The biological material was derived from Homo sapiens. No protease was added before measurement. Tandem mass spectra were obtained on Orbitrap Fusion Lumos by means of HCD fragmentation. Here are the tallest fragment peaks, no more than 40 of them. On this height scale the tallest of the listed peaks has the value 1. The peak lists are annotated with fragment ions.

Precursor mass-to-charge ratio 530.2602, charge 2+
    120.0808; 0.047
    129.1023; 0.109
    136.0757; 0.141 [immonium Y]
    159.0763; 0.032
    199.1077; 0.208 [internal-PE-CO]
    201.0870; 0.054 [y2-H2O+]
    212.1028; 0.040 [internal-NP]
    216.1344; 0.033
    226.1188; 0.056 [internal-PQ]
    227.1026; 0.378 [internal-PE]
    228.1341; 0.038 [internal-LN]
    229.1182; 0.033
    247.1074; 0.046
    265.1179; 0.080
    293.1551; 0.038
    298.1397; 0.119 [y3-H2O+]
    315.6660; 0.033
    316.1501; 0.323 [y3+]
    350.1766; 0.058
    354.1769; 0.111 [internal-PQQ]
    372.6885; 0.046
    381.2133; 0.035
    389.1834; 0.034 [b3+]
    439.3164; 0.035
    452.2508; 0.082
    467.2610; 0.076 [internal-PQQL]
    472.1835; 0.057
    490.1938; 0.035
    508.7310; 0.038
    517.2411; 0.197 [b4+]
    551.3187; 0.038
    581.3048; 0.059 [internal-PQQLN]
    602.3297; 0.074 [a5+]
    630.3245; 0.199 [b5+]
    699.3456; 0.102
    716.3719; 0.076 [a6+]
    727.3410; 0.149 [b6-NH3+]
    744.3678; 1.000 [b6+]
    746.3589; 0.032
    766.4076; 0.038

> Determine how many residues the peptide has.
Its length is 9 residues.

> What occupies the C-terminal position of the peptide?
A (alanine).

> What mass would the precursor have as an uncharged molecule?
First m/z − 1.00728, then × 2: 1058.506 Da.

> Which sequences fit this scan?
1. YPQQLNPEA: 0.95

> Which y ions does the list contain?
y3.

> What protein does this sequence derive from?
Transcription factor Maf (MAF, O75444), residues 97 to 105.